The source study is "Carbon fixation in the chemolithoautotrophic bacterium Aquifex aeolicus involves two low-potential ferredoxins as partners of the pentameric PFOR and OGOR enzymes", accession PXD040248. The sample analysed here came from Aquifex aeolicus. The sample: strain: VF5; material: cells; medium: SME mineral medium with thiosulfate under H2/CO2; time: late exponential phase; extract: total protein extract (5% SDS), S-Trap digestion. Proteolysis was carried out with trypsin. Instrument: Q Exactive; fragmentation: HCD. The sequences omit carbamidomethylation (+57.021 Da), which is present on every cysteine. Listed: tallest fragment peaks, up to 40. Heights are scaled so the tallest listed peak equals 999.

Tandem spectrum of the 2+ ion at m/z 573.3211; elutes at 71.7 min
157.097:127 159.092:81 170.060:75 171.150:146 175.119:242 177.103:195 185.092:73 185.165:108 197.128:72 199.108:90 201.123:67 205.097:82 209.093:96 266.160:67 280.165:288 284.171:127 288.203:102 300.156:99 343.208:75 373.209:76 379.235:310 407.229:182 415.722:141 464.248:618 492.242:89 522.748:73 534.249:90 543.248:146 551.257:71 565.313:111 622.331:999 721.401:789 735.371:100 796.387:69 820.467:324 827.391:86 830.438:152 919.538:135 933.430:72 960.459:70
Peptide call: EPVVVGYVQR
Certainty: 99%
PTMs: none; Chemical formula: C52H84N14O15; Calculated mass: 1144.6241 Da; Precursor mass error: +3.1 ppm; Stretches of unproven order: E1-P2, Y7-Q9
Assignments: y1 +R = 175.12, y4 +YVQ = 565.31, y5 +G = 622.33, y6 +V = 721.40, y7 +V = 820.47, y8 +V = 919.54, b2-H2O = 209.09, b4-H2O = 407.23, a2 = 199.11, internal-VG = 157.10, internal-PV = 197.13